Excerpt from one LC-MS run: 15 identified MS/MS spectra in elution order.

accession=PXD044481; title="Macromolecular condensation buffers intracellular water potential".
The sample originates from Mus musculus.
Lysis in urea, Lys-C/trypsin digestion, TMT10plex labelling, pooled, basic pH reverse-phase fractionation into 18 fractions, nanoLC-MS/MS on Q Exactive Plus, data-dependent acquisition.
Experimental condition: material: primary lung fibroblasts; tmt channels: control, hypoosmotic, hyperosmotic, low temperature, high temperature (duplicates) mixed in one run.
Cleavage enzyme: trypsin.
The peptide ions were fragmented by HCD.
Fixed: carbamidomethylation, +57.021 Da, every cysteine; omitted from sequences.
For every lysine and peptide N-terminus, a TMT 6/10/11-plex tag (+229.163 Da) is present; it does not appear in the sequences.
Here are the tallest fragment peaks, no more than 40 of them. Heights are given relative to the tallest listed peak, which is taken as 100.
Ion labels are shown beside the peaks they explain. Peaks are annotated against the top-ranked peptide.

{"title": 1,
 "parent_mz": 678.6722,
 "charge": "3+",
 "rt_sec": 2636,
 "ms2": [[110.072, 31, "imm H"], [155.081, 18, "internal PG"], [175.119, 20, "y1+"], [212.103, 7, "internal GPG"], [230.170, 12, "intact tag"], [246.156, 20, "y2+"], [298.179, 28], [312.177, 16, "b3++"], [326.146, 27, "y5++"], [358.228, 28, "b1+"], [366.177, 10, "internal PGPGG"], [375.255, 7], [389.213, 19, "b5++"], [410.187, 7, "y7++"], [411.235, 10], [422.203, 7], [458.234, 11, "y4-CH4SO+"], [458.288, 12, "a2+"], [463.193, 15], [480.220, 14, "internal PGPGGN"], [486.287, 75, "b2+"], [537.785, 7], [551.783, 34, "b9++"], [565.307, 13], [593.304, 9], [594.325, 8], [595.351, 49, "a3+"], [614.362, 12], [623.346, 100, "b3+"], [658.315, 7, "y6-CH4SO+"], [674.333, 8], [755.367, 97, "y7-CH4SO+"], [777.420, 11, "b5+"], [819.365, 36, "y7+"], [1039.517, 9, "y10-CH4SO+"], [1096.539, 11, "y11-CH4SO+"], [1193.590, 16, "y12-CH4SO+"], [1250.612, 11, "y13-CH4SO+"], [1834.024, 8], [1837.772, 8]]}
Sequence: QQHPGPGGNIPAEM[Oxidation]EAR 99%

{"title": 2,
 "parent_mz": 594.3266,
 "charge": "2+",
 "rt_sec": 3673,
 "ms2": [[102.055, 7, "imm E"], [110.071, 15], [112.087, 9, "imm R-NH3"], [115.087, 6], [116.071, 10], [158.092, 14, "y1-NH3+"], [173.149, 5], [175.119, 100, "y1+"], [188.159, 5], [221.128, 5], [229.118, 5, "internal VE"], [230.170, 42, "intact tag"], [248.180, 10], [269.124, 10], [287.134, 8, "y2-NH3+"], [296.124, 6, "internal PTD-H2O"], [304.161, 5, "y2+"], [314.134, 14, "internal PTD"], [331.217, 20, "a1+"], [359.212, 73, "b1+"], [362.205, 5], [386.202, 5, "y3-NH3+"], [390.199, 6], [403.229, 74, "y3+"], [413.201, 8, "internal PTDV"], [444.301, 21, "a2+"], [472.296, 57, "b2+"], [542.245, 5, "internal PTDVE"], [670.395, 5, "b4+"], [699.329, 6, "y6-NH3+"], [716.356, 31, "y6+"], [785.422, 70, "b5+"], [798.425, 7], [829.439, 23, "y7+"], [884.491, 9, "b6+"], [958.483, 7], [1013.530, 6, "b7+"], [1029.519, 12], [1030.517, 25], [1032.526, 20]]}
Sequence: EIPTDVER 99%

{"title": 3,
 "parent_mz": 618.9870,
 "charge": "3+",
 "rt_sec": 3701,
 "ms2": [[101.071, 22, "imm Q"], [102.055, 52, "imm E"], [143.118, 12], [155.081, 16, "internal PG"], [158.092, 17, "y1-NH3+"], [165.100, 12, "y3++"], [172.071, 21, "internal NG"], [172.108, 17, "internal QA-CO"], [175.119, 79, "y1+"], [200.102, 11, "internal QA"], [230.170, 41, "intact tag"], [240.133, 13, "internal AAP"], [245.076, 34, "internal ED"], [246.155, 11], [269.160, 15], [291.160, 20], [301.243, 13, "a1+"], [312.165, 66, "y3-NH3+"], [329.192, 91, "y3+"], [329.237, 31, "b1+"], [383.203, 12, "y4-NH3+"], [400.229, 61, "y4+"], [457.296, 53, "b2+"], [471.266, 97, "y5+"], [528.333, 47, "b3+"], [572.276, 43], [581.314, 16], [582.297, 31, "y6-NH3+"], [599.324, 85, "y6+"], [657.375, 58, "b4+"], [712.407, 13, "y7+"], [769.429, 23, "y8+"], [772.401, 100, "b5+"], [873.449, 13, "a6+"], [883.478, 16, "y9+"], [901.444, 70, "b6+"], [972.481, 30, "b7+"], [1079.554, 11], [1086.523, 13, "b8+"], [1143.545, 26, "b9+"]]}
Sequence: VQAEDEANGLQAAPGR 99%

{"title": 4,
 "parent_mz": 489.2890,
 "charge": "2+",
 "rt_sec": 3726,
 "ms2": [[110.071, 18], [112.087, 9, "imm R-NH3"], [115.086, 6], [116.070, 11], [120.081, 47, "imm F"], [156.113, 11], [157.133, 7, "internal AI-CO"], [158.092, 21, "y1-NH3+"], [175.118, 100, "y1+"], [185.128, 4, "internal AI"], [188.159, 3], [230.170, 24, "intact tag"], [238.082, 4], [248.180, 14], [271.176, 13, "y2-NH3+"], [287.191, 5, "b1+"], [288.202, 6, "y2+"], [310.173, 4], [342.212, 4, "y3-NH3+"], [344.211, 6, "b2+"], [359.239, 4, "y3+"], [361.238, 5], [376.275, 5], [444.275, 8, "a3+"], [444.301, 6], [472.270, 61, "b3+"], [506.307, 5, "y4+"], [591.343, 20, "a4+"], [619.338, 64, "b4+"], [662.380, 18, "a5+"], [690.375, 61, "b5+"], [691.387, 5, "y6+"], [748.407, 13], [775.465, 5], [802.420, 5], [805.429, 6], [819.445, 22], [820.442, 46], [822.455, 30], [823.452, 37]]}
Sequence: GGQFAIR 99%

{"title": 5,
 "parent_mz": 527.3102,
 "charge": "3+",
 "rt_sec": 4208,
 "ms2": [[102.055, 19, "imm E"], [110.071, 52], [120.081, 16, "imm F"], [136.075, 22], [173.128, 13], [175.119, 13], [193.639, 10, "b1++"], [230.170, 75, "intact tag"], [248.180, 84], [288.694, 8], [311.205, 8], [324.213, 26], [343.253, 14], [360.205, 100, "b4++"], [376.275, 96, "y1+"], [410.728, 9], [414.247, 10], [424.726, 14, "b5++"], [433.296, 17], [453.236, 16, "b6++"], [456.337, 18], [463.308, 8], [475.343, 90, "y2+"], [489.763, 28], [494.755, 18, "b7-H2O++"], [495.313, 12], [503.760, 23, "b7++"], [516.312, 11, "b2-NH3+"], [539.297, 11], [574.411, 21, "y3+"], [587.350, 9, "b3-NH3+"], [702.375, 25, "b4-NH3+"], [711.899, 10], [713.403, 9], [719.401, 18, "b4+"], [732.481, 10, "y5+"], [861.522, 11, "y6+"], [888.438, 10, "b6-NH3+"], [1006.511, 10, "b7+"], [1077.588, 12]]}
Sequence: RFADEGTVVK 99%

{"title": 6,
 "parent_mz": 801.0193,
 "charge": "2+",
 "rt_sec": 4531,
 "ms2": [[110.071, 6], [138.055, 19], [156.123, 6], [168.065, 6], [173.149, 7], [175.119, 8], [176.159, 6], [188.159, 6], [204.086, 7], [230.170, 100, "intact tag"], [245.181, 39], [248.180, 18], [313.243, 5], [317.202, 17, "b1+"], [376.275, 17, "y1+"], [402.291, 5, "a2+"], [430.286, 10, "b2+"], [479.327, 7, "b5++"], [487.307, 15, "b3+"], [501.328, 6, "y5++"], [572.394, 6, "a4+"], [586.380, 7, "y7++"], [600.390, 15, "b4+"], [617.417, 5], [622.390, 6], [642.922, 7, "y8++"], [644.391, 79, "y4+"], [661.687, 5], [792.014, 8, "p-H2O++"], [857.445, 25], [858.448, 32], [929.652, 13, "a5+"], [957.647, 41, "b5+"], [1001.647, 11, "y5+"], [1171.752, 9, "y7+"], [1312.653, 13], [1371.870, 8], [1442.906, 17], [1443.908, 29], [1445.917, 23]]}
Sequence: SLGLKPGNK 99%

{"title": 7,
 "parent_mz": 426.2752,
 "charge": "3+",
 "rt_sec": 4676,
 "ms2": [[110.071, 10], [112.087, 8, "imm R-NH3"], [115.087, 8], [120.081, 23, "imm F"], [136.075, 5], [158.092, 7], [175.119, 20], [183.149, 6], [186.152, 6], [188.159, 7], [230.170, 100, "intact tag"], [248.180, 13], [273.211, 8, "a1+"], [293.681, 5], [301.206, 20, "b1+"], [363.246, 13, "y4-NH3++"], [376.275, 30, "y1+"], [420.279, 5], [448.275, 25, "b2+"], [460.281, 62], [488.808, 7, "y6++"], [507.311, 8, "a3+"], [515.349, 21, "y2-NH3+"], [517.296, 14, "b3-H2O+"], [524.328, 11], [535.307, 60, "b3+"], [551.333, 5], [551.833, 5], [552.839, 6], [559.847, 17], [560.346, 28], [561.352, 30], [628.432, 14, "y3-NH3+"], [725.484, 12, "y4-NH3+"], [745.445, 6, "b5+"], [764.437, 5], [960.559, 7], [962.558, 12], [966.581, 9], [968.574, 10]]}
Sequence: AFSPLRK 99%

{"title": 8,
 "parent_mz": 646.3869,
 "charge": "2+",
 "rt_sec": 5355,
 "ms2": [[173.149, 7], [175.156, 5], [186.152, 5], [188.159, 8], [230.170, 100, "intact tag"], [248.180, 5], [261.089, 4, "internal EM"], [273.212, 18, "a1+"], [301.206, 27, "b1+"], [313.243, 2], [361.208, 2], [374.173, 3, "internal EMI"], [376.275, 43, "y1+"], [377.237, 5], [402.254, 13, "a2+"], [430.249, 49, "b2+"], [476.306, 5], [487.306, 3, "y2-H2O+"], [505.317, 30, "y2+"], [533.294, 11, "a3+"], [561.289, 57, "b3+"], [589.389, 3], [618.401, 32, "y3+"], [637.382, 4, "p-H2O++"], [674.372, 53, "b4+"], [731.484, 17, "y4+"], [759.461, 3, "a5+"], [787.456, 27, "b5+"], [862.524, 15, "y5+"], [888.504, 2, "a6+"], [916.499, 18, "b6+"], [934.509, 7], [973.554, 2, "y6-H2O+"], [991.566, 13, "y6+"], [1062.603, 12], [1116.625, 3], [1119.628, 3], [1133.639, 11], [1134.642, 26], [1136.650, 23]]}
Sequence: AEMIIEK 99%

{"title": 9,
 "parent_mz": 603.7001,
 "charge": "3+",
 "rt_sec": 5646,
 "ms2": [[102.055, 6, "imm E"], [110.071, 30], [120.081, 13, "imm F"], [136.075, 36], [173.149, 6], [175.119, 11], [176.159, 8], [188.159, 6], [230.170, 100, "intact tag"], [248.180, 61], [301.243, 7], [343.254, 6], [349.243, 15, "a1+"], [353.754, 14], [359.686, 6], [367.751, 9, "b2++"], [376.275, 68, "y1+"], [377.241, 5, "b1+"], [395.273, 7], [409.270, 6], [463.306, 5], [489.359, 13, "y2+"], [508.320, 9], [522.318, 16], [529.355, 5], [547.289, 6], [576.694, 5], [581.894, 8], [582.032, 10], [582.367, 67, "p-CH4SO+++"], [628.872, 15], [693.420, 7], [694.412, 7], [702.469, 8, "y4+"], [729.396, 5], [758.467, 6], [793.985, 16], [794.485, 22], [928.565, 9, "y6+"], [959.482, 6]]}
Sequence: FKM[Oxidation]PEVNIK 99%

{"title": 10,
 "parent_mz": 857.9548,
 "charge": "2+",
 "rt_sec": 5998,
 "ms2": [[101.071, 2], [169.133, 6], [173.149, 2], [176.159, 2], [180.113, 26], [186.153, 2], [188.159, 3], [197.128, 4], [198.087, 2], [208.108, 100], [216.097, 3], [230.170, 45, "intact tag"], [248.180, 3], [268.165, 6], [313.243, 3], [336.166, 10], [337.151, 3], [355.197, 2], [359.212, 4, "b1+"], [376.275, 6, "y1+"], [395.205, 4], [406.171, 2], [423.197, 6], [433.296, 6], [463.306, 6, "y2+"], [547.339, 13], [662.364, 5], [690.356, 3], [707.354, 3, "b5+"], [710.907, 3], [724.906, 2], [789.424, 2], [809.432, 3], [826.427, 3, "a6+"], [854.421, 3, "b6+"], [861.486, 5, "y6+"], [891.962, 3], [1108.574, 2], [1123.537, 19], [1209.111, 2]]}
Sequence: EFGSGFPVSDSK 90%

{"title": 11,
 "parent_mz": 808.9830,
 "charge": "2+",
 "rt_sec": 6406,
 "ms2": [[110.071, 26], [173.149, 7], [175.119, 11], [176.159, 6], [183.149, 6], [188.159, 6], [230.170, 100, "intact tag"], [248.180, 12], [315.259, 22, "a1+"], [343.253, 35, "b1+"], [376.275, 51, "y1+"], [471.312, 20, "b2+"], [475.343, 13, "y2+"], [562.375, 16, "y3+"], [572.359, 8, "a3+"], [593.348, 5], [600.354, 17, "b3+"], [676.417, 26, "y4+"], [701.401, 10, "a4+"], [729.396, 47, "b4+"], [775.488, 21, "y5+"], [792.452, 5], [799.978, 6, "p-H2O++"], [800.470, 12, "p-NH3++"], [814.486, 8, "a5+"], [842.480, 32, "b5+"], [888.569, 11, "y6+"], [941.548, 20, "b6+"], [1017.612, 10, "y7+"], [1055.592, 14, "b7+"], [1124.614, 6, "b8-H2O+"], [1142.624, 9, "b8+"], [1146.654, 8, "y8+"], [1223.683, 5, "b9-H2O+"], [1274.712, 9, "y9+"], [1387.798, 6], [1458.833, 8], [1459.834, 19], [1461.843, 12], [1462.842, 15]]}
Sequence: LQEEIVNSVK 99%

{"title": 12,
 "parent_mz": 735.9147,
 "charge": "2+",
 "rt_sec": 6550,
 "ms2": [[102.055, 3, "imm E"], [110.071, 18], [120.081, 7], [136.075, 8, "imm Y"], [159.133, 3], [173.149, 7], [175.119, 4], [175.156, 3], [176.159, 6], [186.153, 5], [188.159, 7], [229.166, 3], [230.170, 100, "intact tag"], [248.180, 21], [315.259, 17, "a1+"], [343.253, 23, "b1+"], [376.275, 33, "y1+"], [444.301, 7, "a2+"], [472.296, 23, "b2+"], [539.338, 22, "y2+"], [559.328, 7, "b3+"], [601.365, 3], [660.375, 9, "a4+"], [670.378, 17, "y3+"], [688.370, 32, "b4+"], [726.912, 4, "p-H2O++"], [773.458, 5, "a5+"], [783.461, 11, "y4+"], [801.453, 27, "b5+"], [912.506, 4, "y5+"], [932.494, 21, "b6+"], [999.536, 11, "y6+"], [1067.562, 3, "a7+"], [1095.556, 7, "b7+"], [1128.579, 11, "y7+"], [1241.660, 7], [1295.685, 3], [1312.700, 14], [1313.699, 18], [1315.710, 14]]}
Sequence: LESELMYK 99%

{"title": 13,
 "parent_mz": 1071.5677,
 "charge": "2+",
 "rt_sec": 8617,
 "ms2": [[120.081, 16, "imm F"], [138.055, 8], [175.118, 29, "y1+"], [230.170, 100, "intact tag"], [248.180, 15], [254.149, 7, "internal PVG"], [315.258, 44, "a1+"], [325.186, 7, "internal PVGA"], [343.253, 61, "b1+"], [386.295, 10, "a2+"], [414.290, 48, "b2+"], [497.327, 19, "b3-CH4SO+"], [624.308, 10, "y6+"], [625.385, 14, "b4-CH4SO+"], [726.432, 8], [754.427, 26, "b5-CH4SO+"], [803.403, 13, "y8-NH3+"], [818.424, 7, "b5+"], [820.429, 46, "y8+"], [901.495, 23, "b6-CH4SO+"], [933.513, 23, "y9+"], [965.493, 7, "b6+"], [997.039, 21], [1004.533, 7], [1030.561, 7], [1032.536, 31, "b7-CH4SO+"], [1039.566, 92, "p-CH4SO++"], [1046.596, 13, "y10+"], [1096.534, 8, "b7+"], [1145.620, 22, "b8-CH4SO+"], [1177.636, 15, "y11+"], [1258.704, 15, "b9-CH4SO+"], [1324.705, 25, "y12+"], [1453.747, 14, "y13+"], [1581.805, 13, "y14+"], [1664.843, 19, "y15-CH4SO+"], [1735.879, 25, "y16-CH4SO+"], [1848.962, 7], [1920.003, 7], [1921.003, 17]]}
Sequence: LAM[Oxidation]QEFMILPVGASSFR 99%

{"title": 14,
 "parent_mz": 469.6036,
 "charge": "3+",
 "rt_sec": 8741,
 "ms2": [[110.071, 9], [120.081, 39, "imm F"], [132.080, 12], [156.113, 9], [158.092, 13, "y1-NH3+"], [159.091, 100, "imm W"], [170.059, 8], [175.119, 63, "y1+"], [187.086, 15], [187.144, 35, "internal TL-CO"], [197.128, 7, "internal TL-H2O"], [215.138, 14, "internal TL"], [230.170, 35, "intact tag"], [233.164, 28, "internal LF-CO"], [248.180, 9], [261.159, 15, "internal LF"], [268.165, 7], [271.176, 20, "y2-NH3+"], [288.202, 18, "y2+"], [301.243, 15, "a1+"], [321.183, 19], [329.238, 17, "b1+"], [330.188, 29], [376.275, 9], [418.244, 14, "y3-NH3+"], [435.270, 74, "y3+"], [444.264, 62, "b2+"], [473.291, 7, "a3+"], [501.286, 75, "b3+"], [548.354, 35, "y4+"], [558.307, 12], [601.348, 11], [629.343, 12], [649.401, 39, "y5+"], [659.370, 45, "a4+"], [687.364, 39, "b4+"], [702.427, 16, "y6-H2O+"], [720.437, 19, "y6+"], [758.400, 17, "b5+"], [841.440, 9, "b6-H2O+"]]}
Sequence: VDGWATLFLR 99%

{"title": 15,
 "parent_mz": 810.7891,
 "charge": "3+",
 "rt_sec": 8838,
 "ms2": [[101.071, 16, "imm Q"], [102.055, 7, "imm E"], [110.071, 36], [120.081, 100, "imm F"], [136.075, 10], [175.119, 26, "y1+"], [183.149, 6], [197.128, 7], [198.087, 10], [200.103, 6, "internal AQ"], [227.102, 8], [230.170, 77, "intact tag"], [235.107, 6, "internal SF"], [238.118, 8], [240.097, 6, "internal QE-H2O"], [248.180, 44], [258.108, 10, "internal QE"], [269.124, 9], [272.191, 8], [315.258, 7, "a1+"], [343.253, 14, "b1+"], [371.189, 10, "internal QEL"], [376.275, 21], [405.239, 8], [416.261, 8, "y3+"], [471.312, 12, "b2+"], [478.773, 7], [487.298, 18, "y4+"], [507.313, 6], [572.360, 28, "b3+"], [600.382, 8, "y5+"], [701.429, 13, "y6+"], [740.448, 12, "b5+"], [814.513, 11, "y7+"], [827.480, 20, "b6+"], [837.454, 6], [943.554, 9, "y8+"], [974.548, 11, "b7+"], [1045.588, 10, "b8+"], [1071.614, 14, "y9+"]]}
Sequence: LQTPASFAQSVQELTIALQR 99%